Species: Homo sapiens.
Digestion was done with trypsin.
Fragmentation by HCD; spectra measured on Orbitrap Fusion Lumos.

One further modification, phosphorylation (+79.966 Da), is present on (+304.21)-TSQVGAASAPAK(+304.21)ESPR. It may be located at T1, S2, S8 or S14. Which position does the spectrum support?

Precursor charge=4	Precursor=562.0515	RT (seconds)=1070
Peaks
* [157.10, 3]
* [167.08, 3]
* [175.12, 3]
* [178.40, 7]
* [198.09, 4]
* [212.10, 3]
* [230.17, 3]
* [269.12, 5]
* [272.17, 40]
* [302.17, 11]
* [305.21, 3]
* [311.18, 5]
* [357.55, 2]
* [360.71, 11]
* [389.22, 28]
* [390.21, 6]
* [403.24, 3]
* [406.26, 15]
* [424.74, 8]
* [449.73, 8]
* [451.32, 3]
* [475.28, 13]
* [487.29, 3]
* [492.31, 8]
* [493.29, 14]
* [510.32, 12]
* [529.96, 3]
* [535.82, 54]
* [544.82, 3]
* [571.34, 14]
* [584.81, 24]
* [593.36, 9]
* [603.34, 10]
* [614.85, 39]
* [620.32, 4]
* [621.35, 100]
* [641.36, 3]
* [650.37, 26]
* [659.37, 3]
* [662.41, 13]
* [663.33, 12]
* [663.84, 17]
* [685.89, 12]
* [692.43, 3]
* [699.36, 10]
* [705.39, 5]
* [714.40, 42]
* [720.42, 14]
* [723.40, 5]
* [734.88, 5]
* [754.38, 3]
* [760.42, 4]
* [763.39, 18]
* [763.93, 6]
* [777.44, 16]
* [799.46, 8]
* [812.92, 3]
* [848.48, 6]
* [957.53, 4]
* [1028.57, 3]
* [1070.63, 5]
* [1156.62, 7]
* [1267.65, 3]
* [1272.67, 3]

Site = S14; peptide = (+304.21)-TSQVGAASAPAK(+304.21)ES(+79.97)PR. The ion evidence from y7 3+ at 390.21, y7 2+ at 584.81 and y8 2+ at 620.32 matches a modified S14 and not a modification on S8. A fit to y7 2+ at 584.81, b3 at 621.35 and y12 2+ at 763.39 is obtained with S14 and not with S2. S14 fits y7 2+ at 584.81, b3 at 621.35 and y12 2+ at 763.39; the alternative, T1, fails to.

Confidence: firm, 99%
Peak labels: 157.10 -> int(VG) | 175.12 -> y1 | 272.17 -> y2 | 305.21 -> tag ion | 390.21 -> y7 3+ | 406.26 -> b1 | 475.28 -> b2-H2O | 487.29 -> y6-H3PO4 2+ | 493.29 -> b2 | 535.82 -> y7-H3PO4 2+ | 571.34 -> y8-H3PO4 2+ | 584.81 -> y7 2+ | 593.36 -> a3 | 603.34 -> b3-H2O | 614.85 -> y9-H3PO4 2+ | 620.32 -> y8 2+ | 621.35 -> b3 | 650.37 -> y10-H3PO4 2+ | 663.84 -> y9 2+ | 685.89 -> y11-H3PO4 2+ | 692.43 -> a4 | 699.36 -> y10 2+ | 714.40 -> y12-H3PO4 2+ | 720.42 -> b4 | 734.88 -> y11 2+ | 754.38 -> y12-H2O 2+ | 760.42 -> b5-NH3 | 763.39 -> y12 2+ | 763.93 -> y13-H3PO4 2+ | 777.44 -> b5 | 812.92 -> y13 2+ | 848.48 -> b6 | 1070.63 -> y7-H3PO4 | 1156.62 -> b10-H2O